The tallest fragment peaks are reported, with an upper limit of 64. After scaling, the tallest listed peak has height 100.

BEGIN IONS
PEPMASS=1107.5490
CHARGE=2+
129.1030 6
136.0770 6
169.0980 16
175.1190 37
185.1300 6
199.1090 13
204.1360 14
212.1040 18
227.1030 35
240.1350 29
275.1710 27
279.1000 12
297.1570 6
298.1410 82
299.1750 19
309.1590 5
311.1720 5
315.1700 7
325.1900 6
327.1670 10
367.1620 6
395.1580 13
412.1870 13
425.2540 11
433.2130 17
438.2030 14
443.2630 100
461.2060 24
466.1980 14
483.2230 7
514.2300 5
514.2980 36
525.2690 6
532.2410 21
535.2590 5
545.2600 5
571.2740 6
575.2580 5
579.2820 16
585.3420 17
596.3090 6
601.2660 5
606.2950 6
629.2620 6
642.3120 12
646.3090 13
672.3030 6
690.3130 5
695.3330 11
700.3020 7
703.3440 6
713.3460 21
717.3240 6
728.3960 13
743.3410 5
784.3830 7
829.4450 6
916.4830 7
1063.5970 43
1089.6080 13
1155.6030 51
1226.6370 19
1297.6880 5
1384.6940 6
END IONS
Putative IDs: {"IANPEAYASAAPAASTE[+14.0157]AAPAAGK": 0.90}
Modifications: methylation on E17
Chemical formula: C96H152N26O34
Calculated mass: 2213.0964 Da
Mass error: -5.9 ppm
Explained intensity: 57%
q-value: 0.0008
Source protein: Large ribosomal subunit protein uL10 (p0, Q96TJ5)
Protein positions: 267-290
Protein's organism: Neurospora crassa
Neutral mass: 2213.083 Da
Order not shown by the fragments: I1-A2, P4-E5, Y7-A8, P12-A14, P20-A21, G23-K24
Fragment ions: 204.1360 [y2]; 275.1710 [y3]; 443.2630 [y5]; 514.2980 [y6]; 585.3420 [y7]; 728.3960 [y8]; 829.4450 [y9]; 916.4830 [y10]; 1155.6030 [y13]; 1226.6370 [y14]; 1297.6880 [y15]; 1384.6940 [y16]; 185.1300 [b2]; 299.1750 [b3]; 525.2690 [b5]; 596.3090 [b6]; 129.1030 [y1-18]; 579.2820 [b6-17]; 240.1350 [AAP internal]; 297.1570 [PAAG internal]; 298.1410 [PEA internal]; 311.1720 [AAPA internal]; 327.1670 [SAAP internal]; 412.1870 [ANPE internal]; 461.2060 [PEAY internal]; 532.2410 [PEAYA internal]; 571.2740 [PAASTE[+14.0157] internal]; 136.0770 [Imm-Y]

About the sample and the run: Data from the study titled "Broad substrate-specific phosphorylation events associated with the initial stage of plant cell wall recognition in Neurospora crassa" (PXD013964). Taxonomy: Neurospora crassa. Recorded for this sample: strain: FGSC 2489; genotype: wild type; medium: Vogel's salts, pre-grown on 2% sucrose; treatment: cellobiose; dose: 0.5%; time: 2 minute. Digested with trypsin. The instrument in this experiment was Q Exactive.